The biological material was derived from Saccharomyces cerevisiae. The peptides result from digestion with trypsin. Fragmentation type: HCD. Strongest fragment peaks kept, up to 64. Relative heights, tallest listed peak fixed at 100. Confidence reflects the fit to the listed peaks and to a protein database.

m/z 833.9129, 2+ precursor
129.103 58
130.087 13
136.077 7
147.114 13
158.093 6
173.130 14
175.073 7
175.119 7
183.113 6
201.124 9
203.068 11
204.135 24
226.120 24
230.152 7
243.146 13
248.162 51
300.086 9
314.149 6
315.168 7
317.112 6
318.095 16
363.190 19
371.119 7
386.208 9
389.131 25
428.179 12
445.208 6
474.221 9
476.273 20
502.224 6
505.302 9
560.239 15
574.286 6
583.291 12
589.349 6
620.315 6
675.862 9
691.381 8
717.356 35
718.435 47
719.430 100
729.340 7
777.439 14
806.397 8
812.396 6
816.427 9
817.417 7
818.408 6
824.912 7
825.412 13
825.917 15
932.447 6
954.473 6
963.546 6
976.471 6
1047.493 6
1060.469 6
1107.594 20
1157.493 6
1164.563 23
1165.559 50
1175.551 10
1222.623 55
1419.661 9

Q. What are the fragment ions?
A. 147.114 = y1 +K | 248.162 = y2 +T | 363.190 = y3 +D | 476.273 = y4 +L | 777.439 = y7 +STI | 963.546 = y9 +SV | 1107.594 = y11 +GS | 1222.623 = y12 +N[Deamidated] | 675.862 = y13 2+ +K | 203.068 = b2 +DS | 317.112 = b3 +N | 445.208 = b4 +K | 560.239 = b5 +N[Deamidated] | 1419.661 = b14 | 129.103 = y1-H2O | 130.087 = y1-NH3 | 230.152 = y2-H2O | 300.086 = b3-NH3 | 428.179 = b4-NH3 | 1060.469 = b11-H2O | 175.073 = a2 | 824.912 = precursor-H2O 2+ | 825.412 = precursor-H2O 2+ 13C | 825.917 = precursor-H2O 2+ 13C2

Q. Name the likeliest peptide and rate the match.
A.
  DSNKN[Deamidated]GSSVSTILDTK | 99%

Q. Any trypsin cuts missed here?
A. Yes, 1: after K4.

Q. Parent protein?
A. MICOS complex subunit MIC10 (MIC10, Q96VH5), residues 18 to 33.

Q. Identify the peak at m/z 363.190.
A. m/z: 363.190 | Ion: y3 | Description: the last 3 residues (DTK), charge 1+